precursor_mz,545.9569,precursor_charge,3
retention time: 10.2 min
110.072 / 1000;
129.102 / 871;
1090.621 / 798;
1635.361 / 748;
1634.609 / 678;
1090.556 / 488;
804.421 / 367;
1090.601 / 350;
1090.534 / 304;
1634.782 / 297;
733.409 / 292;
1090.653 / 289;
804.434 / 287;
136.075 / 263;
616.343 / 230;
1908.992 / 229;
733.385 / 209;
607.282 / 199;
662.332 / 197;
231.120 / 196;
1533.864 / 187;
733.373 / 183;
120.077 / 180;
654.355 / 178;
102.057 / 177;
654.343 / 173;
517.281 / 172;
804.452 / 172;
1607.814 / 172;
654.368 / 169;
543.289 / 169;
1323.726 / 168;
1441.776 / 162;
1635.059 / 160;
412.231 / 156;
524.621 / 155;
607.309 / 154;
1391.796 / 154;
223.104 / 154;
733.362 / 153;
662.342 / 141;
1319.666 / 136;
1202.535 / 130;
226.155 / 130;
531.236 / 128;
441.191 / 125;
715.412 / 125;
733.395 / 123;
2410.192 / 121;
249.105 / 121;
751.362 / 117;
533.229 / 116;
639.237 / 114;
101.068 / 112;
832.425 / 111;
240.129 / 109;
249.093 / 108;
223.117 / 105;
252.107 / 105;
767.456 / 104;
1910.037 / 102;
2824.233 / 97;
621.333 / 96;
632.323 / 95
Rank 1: M(+15.99)PKYAPKAASARTDL
Posterior probability: 90%
Other possibilities: none found
Intensity explained: 15% | Backbone bonds with an ion: 6 of 14 | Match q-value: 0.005 | Protein match: Mesencephalic astrocyte-derived neurotrophic factor (MANF, P55145) | Position in protein: 168-182 | Observed mass: 1634.849 Da
Marked peaks:
662.342  y6
733.385  y7
804.421  y8
632.323  y12^2+
1391.796  y13
607.282  b5
832.425  b7
543.289  b5-64
804.434  a7
524.621  prec-64^3+
136.075  immonium Y

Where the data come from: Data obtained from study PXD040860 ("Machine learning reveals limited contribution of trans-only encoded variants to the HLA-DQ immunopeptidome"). The sample was obtained from Homo sapiens. The sample: run type: fraction series; strain: IHW09031; material: HLA-homozygous B lymphoblastoid cells; medium: RPMI with 15% fetal bovine serum and sodium pyruvate; extract: HLA-DQ-bound peptides (SPVL3 antibody affinity eluate); fraction: RP-HPLC fraction 18. The samples were not digested with a protease. The peptides were measured on TripleTOF 5600.